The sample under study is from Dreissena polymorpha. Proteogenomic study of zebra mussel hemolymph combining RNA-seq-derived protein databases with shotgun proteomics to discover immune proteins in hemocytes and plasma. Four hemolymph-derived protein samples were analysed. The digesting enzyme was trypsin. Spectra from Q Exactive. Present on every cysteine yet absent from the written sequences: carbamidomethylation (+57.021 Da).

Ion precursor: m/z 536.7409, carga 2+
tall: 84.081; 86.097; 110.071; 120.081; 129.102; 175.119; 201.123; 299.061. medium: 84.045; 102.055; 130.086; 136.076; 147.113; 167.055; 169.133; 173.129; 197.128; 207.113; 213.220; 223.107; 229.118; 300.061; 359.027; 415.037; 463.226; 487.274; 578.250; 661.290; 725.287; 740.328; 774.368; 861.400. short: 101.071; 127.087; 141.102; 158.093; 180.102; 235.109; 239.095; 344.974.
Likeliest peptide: FSLM[Oxidation]DNSSR
Match confidence: 99%
Elemental formula: C43H69N13O17S
Calculated mass: 1071.4655 Da
Precursor mass error: +1.6 ppm
Share of listed intensity explained: 35%
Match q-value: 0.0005
Order not fixed by the main ion series: F1-S2, N6-S8
Ions assigned:
mz,ion
86.097,imm L/I
120.081,imm F
158.093,y1-17
175.119,y1
207.113,a2
235.109,b2
463.226,y4
578.250,y5
661.290,y6-64
725.287,y6
861.400,y8-64